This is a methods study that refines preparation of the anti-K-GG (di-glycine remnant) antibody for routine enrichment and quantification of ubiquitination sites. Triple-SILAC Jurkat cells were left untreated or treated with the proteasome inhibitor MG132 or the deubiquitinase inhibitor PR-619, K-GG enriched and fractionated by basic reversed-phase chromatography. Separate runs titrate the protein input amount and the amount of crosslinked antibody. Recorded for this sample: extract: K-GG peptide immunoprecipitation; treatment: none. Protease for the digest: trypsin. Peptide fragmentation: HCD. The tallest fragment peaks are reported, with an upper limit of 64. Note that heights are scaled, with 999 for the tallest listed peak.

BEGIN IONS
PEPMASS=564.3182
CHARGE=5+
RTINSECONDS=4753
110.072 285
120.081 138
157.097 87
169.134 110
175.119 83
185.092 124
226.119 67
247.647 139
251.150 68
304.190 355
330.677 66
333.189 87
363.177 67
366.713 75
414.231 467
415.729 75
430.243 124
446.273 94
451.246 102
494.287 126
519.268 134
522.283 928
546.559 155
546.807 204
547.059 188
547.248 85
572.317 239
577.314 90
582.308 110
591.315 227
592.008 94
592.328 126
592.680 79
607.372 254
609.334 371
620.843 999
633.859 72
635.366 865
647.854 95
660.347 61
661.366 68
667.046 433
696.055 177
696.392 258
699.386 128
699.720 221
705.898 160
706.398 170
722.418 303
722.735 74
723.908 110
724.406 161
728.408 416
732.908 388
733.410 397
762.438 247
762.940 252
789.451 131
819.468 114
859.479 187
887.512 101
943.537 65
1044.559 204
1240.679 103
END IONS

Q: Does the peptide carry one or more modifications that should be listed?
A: None to report.

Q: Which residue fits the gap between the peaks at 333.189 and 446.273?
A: It works out to 113.084, which fits leucine or isoleucine (L/I) (residue mass 113.084).

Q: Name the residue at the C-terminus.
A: Arginine, written R.

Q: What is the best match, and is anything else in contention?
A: FRFALPSPQHILGLPVGQHIYLSAR - 99%

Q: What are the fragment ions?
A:
110.072 → Imm-H
120.081 → Imm-F
157.097 → int VG
175.119 → y1
185.092 → int PS
226.119 → int PQ
251.150 → int HI
333.189 → y3
363.177 → int PQH
366.713 → b6 2+
414.231 → y11 3+
430.243 → y7 2+
446.273 → y4
451.246 → b3
494.287 → a4
519.268 → int PVGQH
522.283 → b4
572.317 → y10 2+
582.308 → b10-H2O 2+
591.315 → b10 2+
592.008 → b16 3+
607.372 → a5
609.334 → y5
620.843 → y11 2+
635.366 → b5
647.854 → b11 2+
660.347 → int PSPQHI
667.046 → y18 3+
696.055 → y19 3+
696.392 → y19 3+ isotope
699.386 → b19 3+
699.720 → b19 3+ isotope
705.898 → y13 2+
706.398 → y13 2+ isotope
722.418 → y6
723.908 → b13-H2O 2+
724.406 → b13-H2O 2+ isotope
728.408 → y20 3+
732.908 → b13 2+
733.410 → b13 2+ isotope
762.438 → y14 2+
762.940 → y14 2+ isotope
789.451 → b14 2+
859.479 → y7
887.512 → b16 2+
1044.559 → b9
1240.679 → y11

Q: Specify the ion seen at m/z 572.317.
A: It is y10 2+ at m/z 572.317: the last 10 residues (VGQHIYLSAR), charge 2+.

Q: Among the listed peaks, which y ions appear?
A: y1, y3, y4, y5, y6, y7, y10, y11, y13, y14, y18, y19 and y20.

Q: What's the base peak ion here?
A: m/z 620.843 is assigned as y11 2+, that is, the last 11 residues (PVGQHIYLSAR), charge 2+.

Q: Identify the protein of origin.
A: NADH-cytochrome b5 reductase 3 (CYB5R3, P00387), residues 60 to 84.